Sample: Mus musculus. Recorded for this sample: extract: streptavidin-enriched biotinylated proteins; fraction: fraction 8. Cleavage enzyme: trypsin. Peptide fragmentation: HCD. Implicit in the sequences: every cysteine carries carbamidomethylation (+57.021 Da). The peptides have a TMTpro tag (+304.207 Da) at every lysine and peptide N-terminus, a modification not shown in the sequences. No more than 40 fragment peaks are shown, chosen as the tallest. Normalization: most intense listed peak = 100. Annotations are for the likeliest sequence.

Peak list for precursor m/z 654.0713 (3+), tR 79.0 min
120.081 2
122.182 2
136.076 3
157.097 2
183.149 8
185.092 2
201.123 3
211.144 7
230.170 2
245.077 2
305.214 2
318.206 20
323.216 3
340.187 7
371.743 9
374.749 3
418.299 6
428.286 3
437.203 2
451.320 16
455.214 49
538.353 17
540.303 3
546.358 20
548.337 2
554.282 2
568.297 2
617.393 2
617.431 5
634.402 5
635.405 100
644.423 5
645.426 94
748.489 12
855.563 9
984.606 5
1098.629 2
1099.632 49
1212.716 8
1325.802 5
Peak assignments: {"internal PS-CO": 157.097, "internal PI-CO": 183.149, "internal PS": 185.092, "internal PI": 211.144, "internal ED": 245.077, "tag ion": 305.214, "y3++": 318.206, "internal PIE": 340.187, "y4++": 374.749, "b1": 418.299, "y1": 451.320, "internal PIED": 455.214, "y2": 538.353, "b2": 546.358, "internal PIEDI": 568.297, "y3-H2O": 617.393, "a3": 617.431, "y3": 635.405, "b3": 645.426, "y4": 748.489, "b5": 855.563, "b6": 984.606, "b7": 1099.632, "b8": 1212.716, "b9": 1325.802}
Sequences that fit: {"IQVPIEDILPSK": "99%"}
Explained intensity: 90%; Bond coverage: 10 of 11; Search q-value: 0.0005; Observed mass: 1959.192 Da